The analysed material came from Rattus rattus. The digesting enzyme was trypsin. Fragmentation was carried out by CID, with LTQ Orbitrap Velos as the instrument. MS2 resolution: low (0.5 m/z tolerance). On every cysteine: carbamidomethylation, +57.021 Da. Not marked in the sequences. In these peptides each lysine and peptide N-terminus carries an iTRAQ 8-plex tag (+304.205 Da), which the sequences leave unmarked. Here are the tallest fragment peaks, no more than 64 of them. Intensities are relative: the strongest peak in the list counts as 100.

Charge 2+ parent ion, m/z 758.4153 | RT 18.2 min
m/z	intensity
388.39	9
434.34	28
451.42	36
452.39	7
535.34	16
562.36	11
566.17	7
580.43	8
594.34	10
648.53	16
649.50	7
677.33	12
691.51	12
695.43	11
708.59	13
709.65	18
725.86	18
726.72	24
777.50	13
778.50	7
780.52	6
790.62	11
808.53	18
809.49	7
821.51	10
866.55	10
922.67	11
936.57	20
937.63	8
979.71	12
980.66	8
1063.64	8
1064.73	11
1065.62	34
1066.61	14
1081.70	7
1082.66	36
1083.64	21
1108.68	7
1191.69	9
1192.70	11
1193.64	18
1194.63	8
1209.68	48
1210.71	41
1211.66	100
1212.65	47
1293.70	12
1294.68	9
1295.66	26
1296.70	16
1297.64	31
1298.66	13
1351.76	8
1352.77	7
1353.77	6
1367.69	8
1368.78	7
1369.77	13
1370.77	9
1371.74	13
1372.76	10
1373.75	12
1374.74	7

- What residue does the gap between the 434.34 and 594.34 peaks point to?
  A residue mass of 160.03, that of cysteine (C) with carbamidomethylation, matches the observed gap of 160.00.

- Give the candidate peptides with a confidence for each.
  * ECTIQEK (confident, 99%)

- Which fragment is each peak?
  451.42  y1
1082.66  y6
1065.62  b6
434.34  b1
1083.64  y6 13C
936.57  b5
808.53  b4
1066.61  b6 13C
708.59  y3
677.33  b3-H2O
691.51  y3-NH3
695.43  b3
922.67  y5
594.34  b2
821.51  y4
580.43  y2
937.63  b5 13C
452.39  y1 13C
809.49  b4 13C
780.52  a4